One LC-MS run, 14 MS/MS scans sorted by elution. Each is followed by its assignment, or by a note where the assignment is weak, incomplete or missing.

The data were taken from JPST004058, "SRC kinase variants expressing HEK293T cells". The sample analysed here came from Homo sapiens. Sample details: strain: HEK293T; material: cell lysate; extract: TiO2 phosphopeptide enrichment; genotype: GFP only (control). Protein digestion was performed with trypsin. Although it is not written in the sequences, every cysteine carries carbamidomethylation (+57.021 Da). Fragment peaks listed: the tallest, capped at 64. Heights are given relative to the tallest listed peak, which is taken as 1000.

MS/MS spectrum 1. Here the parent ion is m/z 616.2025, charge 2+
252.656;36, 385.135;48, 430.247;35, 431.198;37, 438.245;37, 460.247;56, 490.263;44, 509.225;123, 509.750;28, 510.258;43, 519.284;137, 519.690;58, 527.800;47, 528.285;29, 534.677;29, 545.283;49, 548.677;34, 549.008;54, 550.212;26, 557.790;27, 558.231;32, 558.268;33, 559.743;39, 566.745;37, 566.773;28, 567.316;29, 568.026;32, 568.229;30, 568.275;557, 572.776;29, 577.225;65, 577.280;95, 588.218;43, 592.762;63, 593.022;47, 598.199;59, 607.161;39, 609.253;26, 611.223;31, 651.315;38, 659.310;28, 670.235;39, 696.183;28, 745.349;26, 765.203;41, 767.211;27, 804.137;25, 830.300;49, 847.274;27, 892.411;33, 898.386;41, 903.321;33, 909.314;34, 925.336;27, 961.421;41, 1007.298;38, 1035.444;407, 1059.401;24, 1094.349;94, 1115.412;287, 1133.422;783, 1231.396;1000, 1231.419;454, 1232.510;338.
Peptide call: HSCS[Phospho]GSS[Phospho]PPR
Estimated confidence: 0.60
Not ruled out: HSCSGS[Phospho]S[Phospho]PPR (0.25); anything else (0.15)
Fragment annotation under the best match:
  847.27 y7+
  1007.30 y8+
  1094.35 y9+
  385.14 b3+
  696.18 b6+
  438.25 y4-H3PO4+
  909.31 y8-H3PO4+
  598.20 b6-H3PO4+
  765.20 b7-H3PO4+
  1231.40 parent+

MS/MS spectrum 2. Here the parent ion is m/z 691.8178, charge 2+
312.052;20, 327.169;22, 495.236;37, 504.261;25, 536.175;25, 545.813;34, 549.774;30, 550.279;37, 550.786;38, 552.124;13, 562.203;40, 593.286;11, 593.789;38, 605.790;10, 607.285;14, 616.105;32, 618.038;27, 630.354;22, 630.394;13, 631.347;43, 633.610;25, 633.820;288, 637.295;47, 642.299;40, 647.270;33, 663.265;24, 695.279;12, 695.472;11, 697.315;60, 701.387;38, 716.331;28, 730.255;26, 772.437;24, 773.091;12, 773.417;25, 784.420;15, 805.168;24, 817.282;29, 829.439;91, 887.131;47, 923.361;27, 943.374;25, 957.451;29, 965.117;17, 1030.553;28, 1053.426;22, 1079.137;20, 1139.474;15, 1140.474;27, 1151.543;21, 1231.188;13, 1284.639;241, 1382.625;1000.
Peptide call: VSS[Phospho]AEGAAKEEPK
Estimated confidence: 0.80
Not ruled out: VS[Phospho]SAEGAAKEEPK (0.10)
Fragment annotation under the best match:
  630.35 y5+
  701.39 y6+
  829.44 y8+
  1139.47 b11+
  549.77 y11-H3PO4++
  593.29 y12-H3PO4++
  327.17 b4-H3PO4+
  536.18 b5-H2O+
  1382.63 parent+
  550.28 y11-H3PO4++ M+1

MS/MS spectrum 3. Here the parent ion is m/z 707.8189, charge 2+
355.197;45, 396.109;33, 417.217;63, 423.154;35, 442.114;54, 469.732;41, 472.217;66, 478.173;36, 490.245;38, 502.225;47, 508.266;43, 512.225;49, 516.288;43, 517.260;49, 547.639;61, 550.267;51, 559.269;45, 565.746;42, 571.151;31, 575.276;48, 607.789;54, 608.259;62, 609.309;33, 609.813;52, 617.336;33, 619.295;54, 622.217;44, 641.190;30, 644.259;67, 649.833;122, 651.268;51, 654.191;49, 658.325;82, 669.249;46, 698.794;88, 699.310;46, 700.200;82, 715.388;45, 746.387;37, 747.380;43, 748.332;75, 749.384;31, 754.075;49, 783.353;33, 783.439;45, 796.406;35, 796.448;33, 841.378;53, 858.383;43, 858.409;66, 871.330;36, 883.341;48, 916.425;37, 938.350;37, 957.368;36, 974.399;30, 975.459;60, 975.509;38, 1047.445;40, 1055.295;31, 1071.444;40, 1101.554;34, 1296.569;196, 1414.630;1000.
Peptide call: LSTAS[Phospho]EETVQNR
Estimated confidence: 0.45
Not ruled out: LST[Phospho]ASEETVQNR (0.25); LS[Phospho]TASEETVQNR (0.20)
Fragment annotation under the best match:
  417.22 y3+
  516.29 y4+
  617.34 y5+
  746.39 y6+
  651.27 y11++
  669.25 b6+
  858.38 y7-NH3+
  355.20 b4-H2O+
  699.31 parent-NH3++

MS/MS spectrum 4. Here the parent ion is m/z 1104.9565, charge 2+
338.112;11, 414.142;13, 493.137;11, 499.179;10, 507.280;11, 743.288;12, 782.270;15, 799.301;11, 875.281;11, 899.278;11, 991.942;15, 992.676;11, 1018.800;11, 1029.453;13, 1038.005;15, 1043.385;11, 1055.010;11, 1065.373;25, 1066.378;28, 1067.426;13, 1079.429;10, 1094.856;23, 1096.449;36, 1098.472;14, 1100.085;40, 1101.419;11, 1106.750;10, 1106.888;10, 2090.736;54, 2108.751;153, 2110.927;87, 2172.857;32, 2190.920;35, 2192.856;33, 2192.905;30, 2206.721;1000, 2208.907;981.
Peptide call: QSDGQTGS[Phospho]PQNSNSSFSSSVK
Estimated confidence: 0.35
Not ruled out: QSDGQTGSPQNSNS[Phospho]SFSSSVK (0.05); QSDGQTGSPQNS[Phospho]NSSFSSSVK (0.05); QSDGQTGSPQNSNSS[Phospho]FSSSVK (0.05); anything else (0.50)
Fragment annotation under the best match:
  507.28 y5+
  1066.38 b10+
  991.94 y20-H3PO4++
  499.18 b5-NH3+
  743.29 b8-H3PO4+
  1096.45 parent-NH3++
  2208.91 parent+

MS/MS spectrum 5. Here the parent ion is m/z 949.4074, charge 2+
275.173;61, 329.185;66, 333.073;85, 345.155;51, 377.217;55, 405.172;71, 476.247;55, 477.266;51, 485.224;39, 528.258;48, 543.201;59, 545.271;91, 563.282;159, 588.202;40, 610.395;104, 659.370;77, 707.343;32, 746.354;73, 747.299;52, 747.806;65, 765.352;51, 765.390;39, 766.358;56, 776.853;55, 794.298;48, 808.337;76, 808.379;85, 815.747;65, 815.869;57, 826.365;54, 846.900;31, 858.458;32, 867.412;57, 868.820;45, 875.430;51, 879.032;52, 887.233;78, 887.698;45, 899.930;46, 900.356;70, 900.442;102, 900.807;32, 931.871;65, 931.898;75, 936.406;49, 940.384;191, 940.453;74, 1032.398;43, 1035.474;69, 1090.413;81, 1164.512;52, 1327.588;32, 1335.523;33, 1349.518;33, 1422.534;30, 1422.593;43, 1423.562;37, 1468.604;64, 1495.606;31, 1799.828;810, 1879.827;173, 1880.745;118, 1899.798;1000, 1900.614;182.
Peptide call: FTGVASGSTGS[Phospho]TGSCSVGAK
Estimated confidence: 0.70
Not ruled out: FTGVASGSTGST[Phospho]GSCSVGAK (0.15); anything else (0.15)
Fragment annotation under the best match:
  275.17 y3+
  765.35 y8+
  1090.41 y11+
  1335.52 y14+
  1422.53 y15+
  747.30 y16++
  476.25 b5+
  563.28 b6+
  707.34 b8+
  808.38 b9+
  1032.40 b11+
  545.27 b6-H2O+
  1035.47 b12-H3PO4+
  940.38 parent-H2O++
  747.81 y16++ M+1

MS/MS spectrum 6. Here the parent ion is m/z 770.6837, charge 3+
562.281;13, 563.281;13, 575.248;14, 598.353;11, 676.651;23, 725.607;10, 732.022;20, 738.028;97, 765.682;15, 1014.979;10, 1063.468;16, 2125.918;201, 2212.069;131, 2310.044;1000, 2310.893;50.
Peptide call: ALPTSKPEGS[Phospho]LHSS[Phospho]PVGPSSSK
Estimated confidence: 0.35
Not ruled out: ALPTSKPEGS[Phospho]LHS[Phospho]SPVGPSSSK (0.10); anything else (0.55)
Fragment annotation under the best match:
  562.28 y6+
  575.25 y11++
  2125.92 y20+
  1063.47 y20++
  598.35 b6+
  738.03 parent-H3PO4+++
  2310.04 parent+

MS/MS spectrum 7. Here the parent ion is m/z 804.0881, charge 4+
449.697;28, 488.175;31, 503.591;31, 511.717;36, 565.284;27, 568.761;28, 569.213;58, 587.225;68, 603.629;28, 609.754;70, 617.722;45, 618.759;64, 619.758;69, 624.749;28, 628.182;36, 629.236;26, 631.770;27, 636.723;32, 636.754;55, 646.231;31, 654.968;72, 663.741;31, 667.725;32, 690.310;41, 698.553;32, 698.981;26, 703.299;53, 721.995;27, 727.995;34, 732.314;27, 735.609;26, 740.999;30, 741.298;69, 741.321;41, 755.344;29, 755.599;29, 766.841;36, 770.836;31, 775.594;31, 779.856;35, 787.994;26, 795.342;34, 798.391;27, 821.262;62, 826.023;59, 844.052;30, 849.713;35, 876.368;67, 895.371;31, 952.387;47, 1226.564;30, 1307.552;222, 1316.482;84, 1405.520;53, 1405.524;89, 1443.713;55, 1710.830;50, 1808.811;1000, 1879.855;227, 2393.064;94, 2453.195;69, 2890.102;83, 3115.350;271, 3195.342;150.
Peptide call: SHMSGSPGPGGS[Phospho]NTAPST[Phospho]PVIGGSDKPGMEEK
Estimated confidence: 0.45
Not ruled out: SHMSGSPGPGGS[Phospho]NTAPS[Phospho]TPVIGGSDKPGMEEK (0.30); anything else (0.25)
Fragment annotation under the best match:
  690.31 y6+
  1443.71 y14+
  1808.81 y17+
  1879.86 y18+
  698.98 y20+++
  876.37 y26+++
  587.23 b6+
  741.30 b8+
  895.37 b10+
  952.39 b11+
  1405.52 b15+
  1710.83 y17-H3PO4+
  569.21 b6-H2O+
  1316.48 b14-H2O+
  618.76 b14-H3PO4++
  1307.55 b15-H3PO4+

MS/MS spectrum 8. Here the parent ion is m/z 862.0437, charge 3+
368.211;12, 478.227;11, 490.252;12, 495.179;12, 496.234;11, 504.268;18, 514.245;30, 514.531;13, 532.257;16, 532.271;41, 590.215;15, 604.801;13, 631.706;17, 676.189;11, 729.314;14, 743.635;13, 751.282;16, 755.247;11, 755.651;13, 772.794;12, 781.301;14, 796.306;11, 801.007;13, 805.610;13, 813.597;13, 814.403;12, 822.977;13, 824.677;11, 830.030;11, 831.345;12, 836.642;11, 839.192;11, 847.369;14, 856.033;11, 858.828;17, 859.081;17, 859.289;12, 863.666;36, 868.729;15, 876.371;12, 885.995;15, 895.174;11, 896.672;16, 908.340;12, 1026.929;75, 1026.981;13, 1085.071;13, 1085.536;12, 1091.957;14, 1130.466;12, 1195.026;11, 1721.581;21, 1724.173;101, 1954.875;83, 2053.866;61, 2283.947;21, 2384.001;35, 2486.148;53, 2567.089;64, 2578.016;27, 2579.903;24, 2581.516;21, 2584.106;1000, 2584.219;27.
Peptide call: LSTTEPSDDDTVSLHSQVS[Phospho]ESNR
Estimated confidence: 0.20
Not ruled out: LSTTEPSDDDTVSLHS[Phospho]QVSESNR (0.15); LSTTEPSDDDTVSLHSQVSES[Phospho]NR (0.15); LSTTEPSDDDTVS[Phospho]LHSQVSESNR (0.05); anything else (0.45)
Fragment annotation under the best match:
  1026.93 y18++
  2384.00 y21+
  532.26 b5+
  1954.88 y18-H3PO4+
  514.25 b5-H2O+
  504.27 a5+
  856.03 parent-H2O+++
  2584.11 parent+

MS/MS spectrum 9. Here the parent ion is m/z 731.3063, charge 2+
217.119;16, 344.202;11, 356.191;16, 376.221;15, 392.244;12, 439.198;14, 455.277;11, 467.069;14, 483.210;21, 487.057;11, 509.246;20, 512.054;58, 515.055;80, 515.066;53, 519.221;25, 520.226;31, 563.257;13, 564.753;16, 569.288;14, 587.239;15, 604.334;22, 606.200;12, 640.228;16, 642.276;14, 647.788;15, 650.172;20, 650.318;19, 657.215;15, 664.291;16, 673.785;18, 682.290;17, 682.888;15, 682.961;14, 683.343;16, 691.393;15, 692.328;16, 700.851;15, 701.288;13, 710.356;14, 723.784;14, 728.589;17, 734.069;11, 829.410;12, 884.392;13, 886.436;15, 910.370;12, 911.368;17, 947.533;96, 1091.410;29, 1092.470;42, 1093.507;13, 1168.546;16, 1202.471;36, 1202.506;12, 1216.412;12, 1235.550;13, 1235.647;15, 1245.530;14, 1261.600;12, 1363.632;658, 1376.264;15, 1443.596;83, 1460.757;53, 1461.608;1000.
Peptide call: KMGSDEFDIS[Phospho]PR
Estimated confidence: 0.90
Not ruled out: none found
Chemical formula: C58H93N16O24PS | Mass error: -1.8 ppm | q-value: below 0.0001 | Order not fixed by the main ion series: K1-M2, G3-D5, E6-D8, I9-R12
Fragment annotation:
  1202.47 y10+
  519.22 b5+
  910.37 b8+
  1235.55 y11-H3PO4+
  1092.47 b10-H3PO4+
  1461.61 parent+

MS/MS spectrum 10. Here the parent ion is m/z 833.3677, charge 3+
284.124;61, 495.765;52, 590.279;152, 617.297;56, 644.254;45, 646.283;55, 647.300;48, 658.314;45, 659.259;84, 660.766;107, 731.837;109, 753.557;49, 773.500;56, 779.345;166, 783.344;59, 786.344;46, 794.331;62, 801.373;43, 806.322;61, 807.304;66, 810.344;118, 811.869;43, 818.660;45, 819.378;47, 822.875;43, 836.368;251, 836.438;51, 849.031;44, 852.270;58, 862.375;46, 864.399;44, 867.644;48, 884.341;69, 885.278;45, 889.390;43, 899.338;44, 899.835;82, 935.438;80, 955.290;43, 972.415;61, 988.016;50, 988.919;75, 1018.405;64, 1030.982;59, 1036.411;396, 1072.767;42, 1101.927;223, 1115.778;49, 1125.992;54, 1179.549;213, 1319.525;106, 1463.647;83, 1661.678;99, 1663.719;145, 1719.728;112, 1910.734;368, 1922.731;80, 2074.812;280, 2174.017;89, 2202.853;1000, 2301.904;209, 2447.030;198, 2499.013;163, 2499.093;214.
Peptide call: RAS[Phospho]PAPSDSSPGEPFVGGPVSS[Phospho]PR
Estimated confidence: 0.20
Not ruled out: RASPAPS[Phospho]DSSPGEPFVGGPVSS[Phospho]PR (0.15); RASPAPSDSS[Phospho]PGEPFVGGPVSS[Phospho]PR (0.05); RAS[Phospho]PAPSDSSPGEPFVGGPVS[Phospho]SPR (0.05); anything else (0.55)
Fragment annotation under the best match:
  779.35 y7+
  836.37 y8+
  935.44 y9+
  1179.55 y11+
  590.28 y11++
  731.84 y14++
  1036.41 b10+
  1319.53 b13+
  1719.73 b17+
  646.28 y12-NH3++
  810.34 y16-NH3++
  1018.41 b10-H2O+
  284.12 PGE internal

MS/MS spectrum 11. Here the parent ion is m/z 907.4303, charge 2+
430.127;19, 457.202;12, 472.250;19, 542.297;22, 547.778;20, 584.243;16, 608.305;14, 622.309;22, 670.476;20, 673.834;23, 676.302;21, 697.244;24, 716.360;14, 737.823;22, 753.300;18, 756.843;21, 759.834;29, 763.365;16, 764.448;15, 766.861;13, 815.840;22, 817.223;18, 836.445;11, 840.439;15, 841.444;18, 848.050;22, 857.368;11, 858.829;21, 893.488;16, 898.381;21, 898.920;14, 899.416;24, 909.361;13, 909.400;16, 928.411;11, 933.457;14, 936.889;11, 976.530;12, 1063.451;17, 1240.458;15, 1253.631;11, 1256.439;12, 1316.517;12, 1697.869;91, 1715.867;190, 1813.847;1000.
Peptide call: LNINSS[Phospho]PDEHEPLLR
Estimated confidence: 0.85
Not ruled out: anything else (0.15)
Chemical formula: C74H121N22O29P | Mass error: +2.9 ppm | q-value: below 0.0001 | Order not fixed by the main ion series: L1-S5, S6-D8, H10-E11, P12-R15
Fragment annotation:
  764.45 y6+
  893.49 y7+
  542.30 b5+
  1316.52 b11+
  898.92 parent-NH3++
  1813.85 parent+
  899.42 parent-NH3++ M+1

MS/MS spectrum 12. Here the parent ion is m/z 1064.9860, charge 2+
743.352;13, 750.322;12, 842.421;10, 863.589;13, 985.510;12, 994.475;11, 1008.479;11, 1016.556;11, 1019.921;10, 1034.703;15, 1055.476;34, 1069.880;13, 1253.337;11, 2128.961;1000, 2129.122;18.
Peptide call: RTST[Phospho]PVIMEGVQEETDTR
Estimated confidence: 0.30
Not ruled out: RTS[Phospho]TPVIMEGVQEETDTR (0.15); RT[Phospho]STPVIMEGVQEETDTR (0.05); anything else (0.50)
Fragment annotation under the best match:
  750.32 y6+
  2128.96 parent+

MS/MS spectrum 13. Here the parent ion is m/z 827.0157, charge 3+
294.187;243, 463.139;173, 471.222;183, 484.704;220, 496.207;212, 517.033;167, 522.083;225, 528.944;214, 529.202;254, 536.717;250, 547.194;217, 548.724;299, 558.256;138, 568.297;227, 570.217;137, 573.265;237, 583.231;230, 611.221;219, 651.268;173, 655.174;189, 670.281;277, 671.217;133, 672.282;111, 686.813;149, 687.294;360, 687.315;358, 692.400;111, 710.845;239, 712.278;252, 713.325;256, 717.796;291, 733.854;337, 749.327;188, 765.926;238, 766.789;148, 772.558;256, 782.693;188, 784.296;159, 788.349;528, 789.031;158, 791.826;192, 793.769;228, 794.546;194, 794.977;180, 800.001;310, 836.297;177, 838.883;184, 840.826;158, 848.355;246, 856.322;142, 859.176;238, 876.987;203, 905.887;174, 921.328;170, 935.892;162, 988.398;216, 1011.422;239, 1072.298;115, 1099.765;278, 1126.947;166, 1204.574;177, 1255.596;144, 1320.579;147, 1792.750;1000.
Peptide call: VEQNSEPCAGSSSES[Phospho]DLQTVFK
Estimated confidence: 0.35
Not ruled out: VEQNSEPCAGSSSESDLQT[Phospho]VFK (0.15); VEQNSEPCAGSSS[Phospho]ESDLQTVFK (0.10); anything else (0.40)
Fragment annotation under the best match:
  1320.58 y11+
  848.36 y15++
  1792.75 y16+
  471.22 b4+
  558.26 b5+
  687.29 b6+

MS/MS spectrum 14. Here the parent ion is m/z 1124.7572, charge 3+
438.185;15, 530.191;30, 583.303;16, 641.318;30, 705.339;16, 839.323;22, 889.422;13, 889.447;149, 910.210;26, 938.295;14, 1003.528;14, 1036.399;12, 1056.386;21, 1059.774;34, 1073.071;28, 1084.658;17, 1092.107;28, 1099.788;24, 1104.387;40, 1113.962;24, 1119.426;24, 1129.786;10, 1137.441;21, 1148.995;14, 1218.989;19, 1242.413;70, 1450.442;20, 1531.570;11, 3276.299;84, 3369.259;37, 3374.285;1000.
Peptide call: YFDTNS[Phospho]EVEEES[Phospho]EEDEDYIPSEDWKK
Estimated confidence: 0.30
Not ruled out: YFDT[Phospho]NSEVEEES[Phospho]EEDEDYIPSEDWKK (0.15); anything else (0.55)
Fragment annotation under the best match:
  889.45 y7+
  583.30 y9++
  705.34 y11++
  1531.57 y24++
  839.32 b7-H3PO4+
  1092.11 parent-H3PO4+++